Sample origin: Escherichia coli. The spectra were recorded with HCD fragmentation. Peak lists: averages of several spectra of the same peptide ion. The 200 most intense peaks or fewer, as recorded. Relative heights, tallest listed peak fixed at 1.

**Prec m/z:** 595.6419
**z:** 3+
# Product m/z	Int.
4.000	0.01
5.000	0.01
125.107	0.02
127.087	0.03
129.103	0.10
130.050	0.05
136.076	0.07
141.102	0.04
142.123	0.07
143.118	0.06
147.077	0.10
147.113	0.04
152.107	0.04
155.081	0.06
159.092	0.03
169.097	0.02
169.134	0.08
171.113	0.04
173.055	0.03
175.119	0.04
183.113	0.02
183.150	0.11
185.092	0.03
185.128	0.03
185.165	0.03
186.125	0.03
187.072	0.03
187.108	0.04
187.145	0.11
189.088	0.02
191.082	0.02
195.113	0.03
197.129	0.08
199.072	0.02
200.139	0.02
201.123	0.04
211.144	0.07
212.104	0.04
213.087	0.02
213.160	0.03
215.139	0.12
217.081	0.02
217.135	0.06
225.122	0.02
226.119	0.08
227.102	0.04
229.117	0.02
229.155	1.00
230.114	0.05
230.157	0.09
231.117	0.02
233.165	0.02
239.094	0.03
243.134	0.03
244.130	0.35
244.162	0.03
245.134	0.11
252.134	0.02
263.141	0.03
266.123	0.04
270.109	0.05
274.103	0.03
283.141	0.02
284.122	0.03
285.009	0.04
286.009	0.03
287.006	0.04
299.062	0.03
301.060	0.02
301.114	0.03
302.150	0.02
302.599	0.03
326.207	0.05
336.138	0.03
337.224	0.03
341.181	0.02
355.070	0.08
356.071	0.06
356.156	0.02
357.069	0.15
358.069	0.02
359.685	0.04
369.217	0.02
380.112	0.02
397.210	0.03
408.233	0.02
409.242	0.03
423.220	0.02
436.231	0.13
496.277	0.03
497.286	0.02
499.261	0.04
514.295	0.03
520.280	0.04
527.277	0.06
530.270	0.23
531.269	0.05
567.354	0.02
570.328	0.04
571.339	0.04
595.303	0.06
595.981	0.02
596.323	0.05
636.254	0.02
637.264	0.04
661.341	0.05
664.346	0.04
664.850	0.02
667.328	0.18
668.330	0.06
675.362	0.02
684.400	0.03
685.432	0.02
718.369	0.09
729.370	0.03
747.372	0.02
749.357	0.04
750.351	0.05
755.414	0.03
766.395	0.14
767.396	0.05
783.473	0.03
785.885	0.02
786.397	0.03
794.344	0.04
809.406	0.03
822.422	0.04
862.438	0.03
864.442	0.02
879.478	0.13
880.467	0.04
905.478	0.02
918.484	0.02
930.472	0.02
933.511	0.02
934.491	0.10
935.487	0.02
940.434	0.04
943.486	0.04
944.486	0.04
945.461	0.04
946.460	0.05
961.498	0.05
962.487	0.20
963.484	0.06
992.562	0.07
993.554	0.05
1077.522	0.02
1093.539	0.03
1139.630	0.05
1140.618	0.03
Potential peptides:
1) LTDGAGMFLLVHPNGSR (0.99)
Modified residues: none
Elemental formula: C78H125N23O23S
Calculated mass: 1783.9039 Da
Intensity explained: 21%
Cleavages seen: 9 of 16
Order not fixed by the main ion series: L1-T2, D3-A5, G6-M7, P13-S16
Interpreted peaks:
m/z 530.27: y5+
m/z 667.33: y6+
m/z 766.40: y7+
m/z 879.48: y8+
m/z 215.14: b2+
m/z 187.15: a2+
m/z 197.13: b2-H2O+
m/z 992.56: y9+
m/z 668.33: y6+ isotope
m/z 993.55: y9+ isotope
m/z 1139.63: y10+
m/z 531.27: y5+ isotope
m/z 767.40: y7+ isotope
m/z 664.35: y12++
m/z 175.12: y1+
m/z 880.47: y8+ isotope
m/z 274.10: internal TDG
m/z 301.11: internal DGAG
m/z 1140.62: y10+ isotope
m/z 336.14: internal GMF
m/z 786.40: y15++ isotope
m/z 785.89: y15++
m/z 664.85: y12++ isotope
m/z 356.16: internal PNGS
m/z 302.15: y3-NH3+